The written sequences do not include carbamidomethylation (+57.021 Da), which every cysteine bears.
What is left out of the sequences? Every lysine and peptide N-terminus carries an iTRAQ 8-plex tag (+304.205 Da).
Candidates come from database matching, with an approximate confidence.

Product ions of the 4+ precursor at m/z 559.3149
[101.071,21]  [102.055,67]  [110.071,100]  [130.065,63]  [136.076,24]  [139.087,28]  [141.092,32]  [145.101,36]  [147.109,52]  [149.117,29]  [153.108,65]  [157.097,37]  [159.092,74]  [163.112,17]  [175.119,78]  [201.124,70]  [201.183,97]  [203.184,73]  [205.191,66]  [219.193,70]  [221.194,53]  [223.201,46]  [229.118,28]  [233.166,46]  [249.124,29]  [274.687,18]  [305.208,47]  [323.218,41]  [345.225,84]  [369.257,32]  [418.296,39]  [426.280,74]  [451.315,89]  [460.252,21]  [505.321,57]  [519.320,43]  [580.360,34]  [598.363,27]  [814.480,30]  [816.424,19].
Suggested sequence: KNWWTDSGAEK - 0.98
Modifications: only the fixed ones | Elemental formula: C80[13C]21H156N25[15N]3O28 | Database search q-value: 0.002 | Measured neutral mass: 2233.230 Da
Assigned peaks:
imm E: 102.06
imm W: 159.09
whole tag: 305.21
b1(2+): 369.26
b2(2+): 426.28
y1: 451.32
b3(2+): 519.32
y2: 580.36

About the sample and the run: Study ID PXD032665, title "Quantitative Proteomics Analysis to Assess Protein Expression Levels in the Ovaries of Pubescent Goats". The sample was prepared from Capra hircus. Experimental condition: strain: Anhui white goat; material: ovary; itraq mix: prepubertal and pubertal ovaries. Protease for the digest: trypsin. The instrument used was Q Exactive HF.